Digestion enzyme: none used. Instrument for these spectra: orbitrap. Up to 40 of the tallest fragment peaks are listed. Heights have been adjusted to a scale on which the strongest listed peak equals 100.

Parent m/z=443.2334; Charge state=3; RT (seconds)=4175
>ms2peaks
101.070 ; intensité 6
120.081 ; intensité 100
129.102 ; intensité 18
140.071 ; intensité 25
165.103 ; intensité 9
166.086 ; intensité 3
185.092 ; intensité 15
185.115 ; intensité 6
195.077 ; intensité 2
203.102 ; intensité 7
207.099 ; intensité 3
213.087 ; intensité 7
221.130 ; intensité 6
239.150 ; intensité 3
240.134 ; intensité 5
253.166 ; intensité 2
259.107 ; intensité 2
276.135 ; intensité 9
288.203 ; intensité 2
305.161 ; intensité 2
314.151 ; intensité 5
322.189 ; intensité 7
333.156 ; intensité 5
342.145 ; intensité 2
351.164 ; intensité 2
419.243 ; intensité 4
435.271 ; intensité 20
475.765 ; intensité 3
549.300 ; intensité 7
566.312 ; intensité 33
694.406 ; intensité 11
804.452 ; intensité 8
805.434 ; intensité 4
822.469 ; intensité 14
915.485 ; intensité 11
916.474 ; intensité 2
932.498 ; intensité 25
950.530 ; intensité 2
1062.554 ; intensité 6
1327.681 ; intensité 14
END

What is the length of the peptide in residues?
10 amino acid residues.

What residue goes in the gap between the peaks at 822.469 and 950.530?
The step is 128.061; glutamine (Q) has residue mass 128.059 and matches it.

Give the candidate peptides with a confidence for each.
ETFQQKMLRF (0.99)

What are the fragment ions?
- 101.070: imm Q
- 120.081: imm F
- 166.086: y1
- 203.102: a2
- 213.087: b2-H2O
- 276.135: int FQ
- 305.161: y2-NH3
- 322.189: y2
- 435.271: y3
- 475.765: y7²⁺
- 549.300: y8²⁺
- 566.312: y4
- 694.406: y5
- 805.434: y6-NH3
- 822.469: y6
- 950.530: y7
- 1327.681: precursor

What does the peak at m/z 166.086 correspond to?
Peak m/z 166.086 -> y1: the last residue (F), charge 1+.

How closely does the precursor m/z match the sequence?
The theoretical m/z is 443.2324, which gives an error of +2.2 ppm.

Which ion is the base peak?
Ion: imm F. m/z: 120.081. Corresponds to the immonium ion of phenylalanine.

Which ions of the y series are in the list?
y1, y2, y3, y4, y5, y6, y7 and y8.